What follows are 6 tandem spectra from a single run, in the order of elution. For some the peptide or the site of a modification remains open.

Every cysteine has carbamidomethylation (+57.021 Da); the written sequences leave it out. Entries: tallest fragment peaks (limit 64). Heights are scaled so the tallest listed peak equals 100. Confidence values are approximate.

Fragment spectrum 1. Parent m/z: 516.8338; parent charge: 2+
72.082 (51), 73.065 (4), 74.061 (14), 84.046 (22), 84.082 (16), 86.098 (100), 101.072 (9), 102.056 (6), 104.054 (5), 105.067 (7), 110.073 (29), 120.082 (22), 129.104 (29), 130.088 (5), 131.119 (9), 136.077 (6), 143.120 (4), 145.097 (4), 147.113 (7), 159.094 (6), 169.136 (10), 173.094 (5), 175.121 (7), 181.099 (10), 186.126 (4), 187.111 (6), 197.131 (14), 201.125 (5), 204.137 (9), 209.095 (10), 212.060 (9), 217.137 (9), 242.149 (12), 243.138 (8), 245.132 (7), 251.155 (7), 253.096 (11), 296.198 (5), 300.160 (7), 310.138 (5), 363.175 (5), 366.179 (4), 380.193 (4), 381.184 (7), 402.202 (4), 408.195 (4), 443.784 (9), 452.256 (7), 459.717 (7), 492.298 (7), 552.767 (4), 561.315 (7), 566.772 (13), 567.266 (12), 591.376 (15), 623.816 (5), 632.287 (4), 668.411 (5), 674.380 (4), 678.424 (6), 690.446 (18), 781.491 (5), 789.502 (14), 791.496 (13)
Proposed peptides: {"LQLLLFASK": "45%"}
Fragment assignments:
72.082 51 ?
73.065 4 ?
74.061 14 ?
84.046 22 imm. Q-NH3
84.082 16 imm. K-NH3
86.098 100 imm. L/I
101.072 9 imm. Q
102.056 6 ?
104.054 5 ?
105.067 7 ?
110.073 29 ?
120.082 22 imm. F
129.104 29 y1-H2O
130.088 5 y1-NH3
131.119 9 ?
136.077 6 ?
143.120 4 ?
145.097 4 ?
147.113 7 y1
159.094 6 ?
169.136 10 ?
173.094 5 ?
175.121 7 ?
181.099 10 ?
186.126 4 ?
187.111 6 ?
197.131 14 ?
201.125 5 ?
204.137 9 ?
209.095 10 ?
212.060 9 ?
217.137 9 ?
242.149 12 b2
243.138 8 ?
245.132 7 ?
251.155 7 ?
253.096 11 ?
296.198 5 ?
300.160 7 ?
310.138 5 ?
363.175 5 ?
366.179 4 ?
380.193 4 ?
381.184 7 ?
402.202 4 ?
408.195 4 ?
443.784 9 ?
452.256 7 y4
459.717 7 ?
492.298 7 ?
552.767 4 ?
561.315 7 ?
566.772 13 ?
567.266 12 ?
591.376 15 ?
623.816 5 ?
632.287 4 ?
668.411 5 ?
674.380 4 ?
678.424 6 y6
690.446 18 ?
781.491 5 b7-H2O
789.502 14 ?
791.496 13 y7

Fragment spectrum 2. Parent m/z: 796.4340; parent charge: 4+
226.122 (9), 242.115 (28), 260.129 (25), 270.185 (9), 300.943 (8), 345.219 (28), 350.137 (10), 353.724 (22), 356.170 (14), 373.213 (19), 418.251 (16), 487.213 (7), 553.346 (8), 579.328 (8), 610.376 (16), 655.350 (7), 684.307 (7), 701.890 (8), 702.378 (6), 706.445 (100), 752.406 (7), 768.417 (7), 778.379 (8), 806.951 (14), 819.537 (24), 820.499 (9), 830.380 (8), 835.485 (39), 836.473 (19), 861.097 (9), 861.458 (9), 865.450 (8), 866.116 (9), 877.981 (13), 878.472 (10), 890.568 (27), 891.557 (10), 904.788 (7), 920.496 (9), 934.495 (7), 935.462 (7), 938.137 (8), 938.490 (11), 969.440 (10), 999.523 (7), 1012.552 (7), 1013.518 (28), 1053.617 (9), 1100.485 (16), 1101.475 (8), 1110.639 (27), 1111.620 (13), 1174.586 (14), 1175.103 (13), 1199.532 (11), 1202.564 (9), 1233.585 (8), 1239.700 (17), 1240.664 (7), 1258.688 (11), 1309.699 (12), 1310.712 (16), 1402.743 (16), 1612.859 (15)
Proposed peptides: {"DGGYPHGPPGPLGLLGVRPGMPPQPQGPAPLR": "60%"}
Fragment assignments:
226.122 9 ?
242.115 28 ?
260.129 25 ?
270.185 9 ?
300.943 8 ?
345.219 28 ?
350.137 10 ?
353.724 22 ?
356.170 14 ?
373.213 19 ?
418.251 16 y8 2+
487.213 7 ?
553.346 8 y5
579.328 8 y11 2+
610.376 16 y6
655.350 7 ?
684.307 7 ?
701.890 8 ?
702.378 6 ?
706.445 100 ?
752.406 7 ?
768.417 7 ?
778.379 8 ?
806.951 14 ?
819.537 24 ?
820.499 9 ?
830.380 8 ?
835.485 39 y8
836.473 19 ?
861.097 9 ?
861.458 9 ?
865.450 8 ?
866.116 9 ?
877.981 13 y17 2+
878.472 10 ?
890.568 27 ?
891.557 10 ?
904.788 7 ?
920.496 9 ?
934.495 7 ?
935.462 7 ?
938.137 8 ?
938.490 11 ?
969.440 10 ?
999.523 7 ?
1012.552 7 ?
1013.518 28 b21 2+
1053.617 9 ?
1100.485 16 ?
1101.475 8 ?
1110.639 27 ?
1111.620 13 ?
1174.586 14 b24 2+
1175.103 13 ?
1199.532 11 ?
1202.564 9 b13
1233.585 8 ?
1239.700 17 ?
1240.664 7 ?
1258.688 11 ?
1309.699 12 ?
1310.712 16 ?
1402.743 16 ?
1612.859 15 ?

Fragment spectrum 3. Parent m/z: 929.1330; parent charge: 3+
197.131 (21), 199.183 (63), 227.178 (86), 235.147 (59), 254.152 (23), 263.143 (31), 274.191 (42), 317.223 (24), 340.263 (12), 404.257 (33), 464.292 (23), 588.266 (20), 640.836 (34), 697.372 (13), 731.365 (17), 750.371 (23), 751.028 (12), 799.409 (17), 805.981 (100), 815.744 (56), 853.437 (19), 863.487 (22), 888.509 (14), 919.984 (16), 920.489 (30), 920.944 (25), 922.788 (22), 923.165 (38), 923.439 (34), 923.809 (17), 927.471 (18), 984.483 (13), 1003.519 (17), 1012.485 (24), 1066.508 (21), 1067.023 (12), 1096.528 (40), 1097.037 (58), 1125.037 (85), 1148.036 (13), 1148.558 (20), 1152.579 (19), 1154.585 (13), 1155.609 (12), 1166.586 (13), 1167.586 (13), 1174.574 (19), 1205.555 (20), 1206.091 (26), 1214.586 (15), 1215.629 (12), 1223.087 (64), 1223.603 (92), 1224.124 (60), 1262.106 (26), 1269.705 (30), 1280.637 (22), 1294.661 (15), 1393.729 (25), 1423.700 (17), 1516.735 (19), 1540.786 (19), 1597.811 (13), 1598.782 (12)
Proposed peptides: {"YVIDYYDGGEVNKDYQFTILDVR": "75%"}
Fragment assignments:
197.131 21 ?
199.183 63 ?
227.178 86 ?
235.147 59 a2
254.152 23 ?
263.143 31 b2
274.191 42 y2
317.223 24 ?
340.263 12 ?
404.257 33 ?
464.292 23 ?
588.266 20 ?
640.836 34 ?
697.372 13 ?
731.365 17 ?
750.371 23 ?
751.028 12 ?
799.409 17 ?
805.981 100 ?
815.744 56 ?
853.437 19 ?
863.487 22 y7
888.509 14 ?
919.984 16 ?
920.489 30 ?
920.944 25 ?
922.788 22 ?
923.165 38 ?
923.439 34 precursor-NH3 3+
923.809 17 ?
927.471 18 y16 2+
984.483 13 ?
1003.519 17 ?
1012.485 24 ?
1066.508 21 y18 2+
1067.023 12 ?
1096.528 40 ?
1097.037 58 ?
1125.037 85 ?
1148.036 13 y19 2+
1148.558 20 ?
1152.579 19 ?
1154.585 13 ?
1155.609 12 ?
1166.586 13 ?
1167.586 13 ?
1174.574 19 ?
1205.555 20 y20 2+
1206.091 26 ?
1214.586 15 ?
1215.629 12 ?
1223.087 64 ?
1223.603 92 ?
1224.124 60 ?
1262.106 26 y21 2+
1269.705 30 ?
1280.637 22 ?
1294.661 15 ?
1393.729 25 ?
1423.700 17 ?
1516.735 19 ?
1540.786 19 ?
1597.811 13 ?
1598.782 12 ?

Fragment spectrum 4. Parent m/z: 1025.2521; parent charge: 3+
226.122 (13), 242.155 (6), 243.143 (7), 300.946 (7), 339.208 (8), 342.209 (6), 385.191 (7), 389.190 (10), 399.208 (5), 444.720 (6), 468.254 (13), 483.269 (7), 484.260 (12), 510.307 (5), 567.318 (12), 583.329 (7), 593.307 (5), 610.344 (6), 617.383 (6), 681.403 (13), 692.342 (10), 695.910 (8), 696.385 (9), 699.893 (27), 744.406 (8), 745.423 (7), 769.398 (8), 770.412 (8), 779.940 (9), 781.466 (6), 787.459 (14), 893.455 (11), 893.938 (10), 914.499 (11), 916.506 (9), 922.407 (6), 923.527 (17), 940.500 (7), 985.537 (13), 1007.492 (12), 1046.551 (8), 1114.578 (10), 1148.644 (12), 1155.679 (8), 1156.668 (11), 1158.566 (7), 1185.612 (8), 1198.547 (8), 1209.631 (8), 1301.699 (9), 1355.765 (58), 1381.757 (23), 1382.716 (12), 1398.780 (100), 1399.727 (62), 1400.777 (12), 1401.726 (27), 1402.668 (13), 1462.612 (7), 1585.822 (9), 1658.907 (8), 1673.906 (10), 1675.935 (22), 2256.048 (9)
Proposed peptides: {"GGKPGLTIQAPQLEVSVPSANIEGLEGKLK[+43.0058]": "35%"}
Fragment assignments:
226.122 13 b3-NH3
242.155 6 ?
243.143 7 b3
300.946 7 ?
339.208 8 ?
342.209 6 ?
385.191 7 ?
389.190 10 ?
399.208 5 ?
444.720 6 ?
468.254 13 ?
483.269 7 ?
484.260 12 ?
510.307 5 b6
567.318 12 ?
583.329 7 ?
593.307 5 ?
610.344 6 ?
617.383 6 ?
681.403 13 ?
692.342 10 ?
695.910 8 ?
696.385 9 ?
699.893 27 y13 2+
744.406 8 ?
745.423 7 b15 2+
769.398 8 ?
770.412 8 ?
779.940 9 b16-H2O 2+
781.466 6 ?
787.459 14 y7
893.455 11 ?
893.938 10 ?
914.499 11 ?
916.506 9 y8
922.407 6 ?
923.527 17 b10
940.500 7 ?
985.537 13 ?
1007.492 12 ?
1046.551 8 ?
1114.578 10 ?
1148.644 12 b12
1155.679 8 ?
1156.668 11 ?
1158.566 7 ?
1185.612 8 ?
1198.547 8 ?
1209.631 8 ?
1301.699 9 y12
1355.765 58 ?
1381.757 23 y13-NH3
1382.716 12 ?
1398.780 100 y13
1399.727 62 ?
1400.777 12 ?
1401.726 27 ?
1402.668 13 ?
1462.612 7 ?
1585.822 9 ?
1658.907 8 b17-NH3
1673.906 10 ?
1675.935 22 b17
2256.048 9 ?

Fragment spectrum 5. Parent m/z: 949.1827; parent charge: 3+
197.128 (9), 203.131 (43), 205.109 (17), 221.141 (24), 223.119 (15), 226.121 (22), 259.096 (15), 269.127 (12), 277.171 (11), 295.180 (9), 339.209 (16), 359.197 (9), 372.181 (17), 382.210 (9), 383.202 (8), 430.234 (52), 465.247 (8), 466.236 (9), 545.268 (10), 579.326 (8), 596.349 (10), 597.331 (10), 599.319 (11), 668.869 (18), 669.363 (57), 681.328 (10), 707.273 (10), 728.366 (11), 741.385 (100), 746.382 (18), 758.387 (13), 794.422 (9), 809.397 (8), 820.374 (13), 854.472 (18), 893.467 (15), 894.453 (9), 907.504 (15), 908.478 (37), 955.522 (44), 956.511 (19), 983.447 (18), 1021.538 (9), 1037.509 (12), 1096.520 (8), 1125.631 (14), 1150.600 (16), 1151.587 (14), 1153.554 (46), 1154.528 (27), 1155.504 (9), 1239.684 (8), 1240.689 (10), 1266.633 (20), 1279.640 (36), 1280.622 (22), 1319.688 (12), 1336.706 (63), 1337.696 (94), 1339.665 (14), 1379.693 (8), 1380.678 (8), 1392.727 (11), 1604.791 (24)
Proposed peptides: {"QLNLSAMPVLTAPQLIGLYICEENR isolated at M+2": "45%"}
Fragment assignments:
197.128 9 ?
203.131 43 ?
205.109 17 ?
221.141 24 ?
223.119 15 ?
226.121 22 ?
259.096 15 ?
269.127 12 ?
277.171 11 ?
295.180 9 ?
339.209 16 ?
359.197 9 ?
372.181 17 ?
382.210 9 ?
383.202 8 ?
430.234 52 ?
465.247 8 ?
466.236 9 ?
545.268 10 ?
579.326 8 ?
596.349 10 ?
597.331 10 ?
599.319 11 ?
668.869 18 ?
669.363 57 ?
681.328 10 ?
707.273 10 y5
728.366 11 ?
741.385 100 ?
746.382 18 ?
758.387 13 b7
794.422 9 ?
809.397 8 ?
820.374 13 y6
854.472 18 ?
893.467 15 ?
894.453 9 ?
907.504 15 ?
908.478 37 ?
955.522 44 ?
956.511 19 ?
983.447 18 ?
1021.538 9 ?
1037.509 12 ?
1096.520 8 y8
1125.631 14 ?
1150.600 16 ?
1151.587 14 ?
1153.554 46 ?
1154.528 27 ?
1155.504 9 ?
1239.684 8 b12
1240.689 10 b12 iso1
1266.633 20 y10
1279.640 36 ?
1280.622 22 ?
1319.688 12 b13-NH3
1336.706 63 b13
1337.696 94 ?
1339.665 14 ?
1379.693 8 y11
1380.678 8 ?
1392.727 11 ?
1604.791 24 y13

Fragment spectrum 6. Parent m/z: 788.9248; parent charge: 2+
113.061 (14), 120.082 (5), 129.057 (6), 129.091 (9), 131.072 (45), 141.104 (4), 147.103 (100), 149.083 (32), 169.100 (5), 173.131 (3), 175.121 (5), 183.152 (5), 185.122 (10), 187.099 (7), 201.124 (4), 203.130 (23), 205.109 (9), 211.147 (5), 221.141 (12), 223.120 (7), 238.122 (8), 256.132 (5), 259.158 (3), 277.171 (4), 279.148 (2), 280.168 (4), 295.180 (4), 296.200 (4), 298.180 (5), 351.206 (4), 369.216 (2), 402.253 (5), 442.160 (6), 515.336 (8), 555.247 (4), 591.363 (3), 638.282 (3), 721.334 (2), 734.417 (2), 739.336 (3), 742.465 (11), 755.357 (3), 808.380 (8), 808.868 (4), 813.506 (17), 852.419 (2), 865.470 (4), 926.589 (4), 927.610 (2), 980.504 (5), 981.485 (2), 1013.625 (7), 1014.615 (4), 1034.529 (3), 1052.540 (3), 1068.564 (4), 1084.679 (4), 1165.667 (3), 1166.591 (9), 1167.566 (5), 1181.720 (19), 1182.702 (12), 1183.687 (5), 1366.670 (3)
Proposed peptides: {"LPSIWDMGLELFR": "80%"}
Fragment assignments:
113.061 14 ?
120.082 5 imm. F
129.057 6 ?
129.091 9 ?
131.072 45 ?
141.104 4 ?
147.103 100 ?
149.083 32 ?
169.100 5 ?
173.131 3 ?
175.121 5 y1
183.152 5 a2
185.122 10 ?
187.099 7 ?
201.124 4 ?
203.130 23 ?
205.109 9 ?
211.147 5 b2
221.141 12 ?
223.120 7 ?
238.122 8 ?
256.132 5 ?
259.158 3 ?
277.171 4 ?
279.148 2 ?
280.168 4 b3-H2O
295.180 4 ?
296.200 4 ?
298.180 5 b3
351.206 4 ?
369.216 2 ?
402.253 5 ?
442.160 6 ?
515.336 8 ?
555.247 4 ?
591.363 3 ?
638.282 3 ?
721.334 2 ?
734.417 2 ?
739.336 3 ?
742.465 11 ?
755.357 3 ?
808.380 8 ?
808.868 4 ?
813.506 17 ?
852.419 2 ?
865.470 4 y7
926.589 4 ?
927.610 2 ?
980.504 5 y8
981.485 2 ?
1013.625 7 ?
1014.615 4 ?
1034.529 3 ?
1052.540 3 ?
1068.564 4 ?
1084.679 4 ?
1165.667 3 ?
1166.591 9 y9
1167.566 5 ?
1181.720 19 ?
1182.702 12 ?
1183.687 5 ?
1366.670 3 ?

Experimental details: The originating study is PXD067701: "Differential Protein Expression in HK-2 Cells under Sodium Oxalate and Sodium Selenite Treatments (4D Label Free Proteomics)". The specimen is from Homo sapiens. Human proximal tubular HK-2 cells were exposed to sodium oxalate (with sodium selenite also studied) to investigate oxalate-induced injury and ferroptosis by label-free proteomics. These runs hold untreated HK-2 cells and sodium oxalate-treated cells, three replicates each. Digestion: trypsin. The measurements used Q Exactive as the mass spectrometer and HCD for fragmentation.